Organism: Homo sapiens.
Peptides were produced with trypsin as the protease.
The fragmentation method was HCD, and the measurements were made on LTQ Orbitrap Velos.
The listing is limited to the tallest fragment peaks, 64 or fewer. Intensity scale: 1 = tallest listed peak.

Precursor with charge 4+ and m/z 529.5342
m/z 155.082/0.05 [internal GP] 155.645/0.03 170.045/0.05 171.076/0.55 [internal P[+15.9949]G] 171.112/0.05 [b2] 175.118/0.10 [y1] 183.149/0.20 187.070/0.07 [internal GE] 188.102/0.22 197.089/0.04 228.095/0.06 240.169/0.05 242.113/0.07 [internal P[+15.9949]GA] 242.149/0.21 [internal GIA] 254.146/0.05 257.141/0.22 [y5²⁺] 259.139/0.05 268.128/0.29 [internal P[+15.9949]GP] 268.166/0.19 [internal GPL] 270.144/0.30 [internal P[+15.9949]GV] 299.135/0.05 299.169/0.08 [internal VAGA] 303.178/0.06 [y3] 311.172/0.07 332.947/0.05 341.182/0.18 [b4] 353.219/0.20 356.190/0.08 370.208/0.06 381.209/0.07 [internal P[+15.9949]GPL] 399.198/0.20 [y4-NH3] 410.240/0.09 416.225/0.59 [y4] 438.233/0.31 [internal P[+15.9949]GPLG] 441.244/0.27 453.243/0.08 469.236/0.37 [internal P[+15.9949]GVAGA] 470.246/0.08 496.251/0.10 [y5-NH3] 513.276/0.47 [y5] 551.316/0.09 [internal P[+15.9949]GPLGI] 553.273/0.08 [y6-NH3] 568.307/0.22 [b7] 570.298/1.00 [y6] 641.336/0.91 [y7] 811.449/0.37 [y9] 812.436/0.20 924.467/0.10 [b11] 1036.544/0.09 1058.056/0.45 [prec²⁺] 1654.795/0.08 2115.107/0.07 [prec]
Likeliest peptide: GLP[+15.9949]GVAGAVGEP[+15.9949]GPLGIAGPP[+15.9949]GAR
Confidence: 35%
Alternative assignments: none close
Precursor neutral mass: 2114.108 Da